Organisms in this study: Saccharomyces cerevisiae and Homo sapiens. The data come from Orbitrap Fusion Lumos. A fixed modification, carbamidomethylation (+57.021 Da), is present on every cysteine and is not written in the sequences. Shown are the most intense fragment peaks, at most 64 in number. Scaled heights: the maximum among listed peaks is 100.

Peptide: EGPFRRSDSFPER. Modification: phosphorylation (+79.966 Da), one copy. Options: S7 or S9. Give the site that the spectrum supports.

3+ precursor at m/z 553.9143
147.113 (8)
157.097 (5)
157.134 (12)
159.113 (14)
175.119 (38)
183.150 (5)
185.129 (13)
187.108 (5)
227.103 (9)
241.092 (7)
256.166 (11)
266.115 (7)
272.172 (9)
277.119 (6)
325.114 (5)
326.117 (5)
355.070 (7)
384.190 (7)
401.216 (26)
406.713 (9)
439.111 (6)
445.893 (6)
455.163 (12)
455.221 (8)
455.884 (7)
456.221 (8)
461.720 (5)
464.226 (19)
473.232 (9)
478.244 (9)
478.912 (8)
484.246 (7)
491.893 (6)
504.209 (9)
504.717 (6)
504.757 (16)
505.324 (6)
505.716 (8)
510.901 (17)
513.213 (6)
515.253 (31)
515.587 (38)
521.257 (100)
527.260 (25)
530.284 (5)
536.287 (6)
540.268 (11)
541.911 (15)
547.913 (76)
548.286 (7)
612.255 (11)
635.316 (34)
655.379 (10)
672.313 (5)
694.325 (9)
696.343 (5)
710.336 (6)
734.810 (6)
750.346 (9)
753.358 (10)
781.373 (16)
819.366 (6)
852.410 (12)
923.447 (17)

Placement on S7 fits b8++ at 513.213, y5+ at 635.316 and y6+ at 750.346; placement on S9 does not. The site of modification is S7; the peptide is EGPFRRS[+79.9663]DSFPER.

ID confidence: very strong, 99%
Labelled peaks:
175.12	y1+
227.10	int(PE)
266.12	b3-H2O+
384.19	y3-NH3+
401.22	y3+
406.71	b7-H3PO4++
464.23	b8-H3PO4++
491.89	y11+++
504.21	b8-H2O++
504.72	b8-H2O++ 13C
510.90	y12+++
513.21	b8++
521.26	precursor-H3PO4+++
547.91	precursor-H2O+++
548.29	y4+
635.32	y5+
694.33	b12-H3PO4++
750.35	y6+
819.37	y7-H3PO4+